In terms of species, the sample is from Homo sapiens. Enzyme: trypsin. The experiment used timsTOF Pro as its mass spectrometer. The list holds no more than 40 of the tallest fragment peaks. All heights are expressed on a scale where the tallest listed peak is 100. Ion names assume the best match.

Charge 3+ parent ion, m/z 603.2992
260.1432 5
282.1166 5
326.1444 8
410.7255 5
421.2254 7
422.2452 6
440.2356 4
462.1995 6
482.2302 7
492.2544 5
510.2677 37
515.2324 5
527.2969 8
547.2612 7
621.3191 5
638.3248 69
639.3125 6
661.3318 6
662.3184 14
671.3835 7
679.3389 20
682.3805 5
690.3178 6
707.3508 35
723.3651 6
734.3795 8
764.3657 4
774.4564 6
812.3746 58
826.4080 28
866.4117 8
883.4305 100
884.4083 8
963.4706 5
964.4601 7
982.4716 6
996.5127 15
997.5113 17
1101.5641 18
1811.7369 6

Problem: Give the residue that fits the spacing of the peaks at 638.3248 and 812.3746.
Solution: They sit 174.0498 apart, and that matches cysteine (C) with propionamide (residue mass 174.0463).

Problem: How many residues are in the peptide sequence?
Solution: Its length is 15 residues.

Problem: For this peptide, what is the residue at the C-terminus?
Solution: Lysine, i.e. K.

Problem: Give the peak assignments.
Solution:
ion	m/z
y3	422.2452
y5	679.3389
y6	826.4080
y7	883.4305
y8	996.5127
b3	326.1444
b5	510.2677
b6	638.3248
b7	812.3746
b9	982.4716
y5-H2O	661.3318
y5-NH3	662.3184
y7-NH3	866.4117
b4-H2O	421.2254
b5-H2O	492.2544
b9-H2O	964.4601
internal GFQE	462.1995
y8 M+1	997.5113

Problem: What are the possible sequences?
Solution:
  SHTLAQC[Propionamide]LGFQEFQK (99%)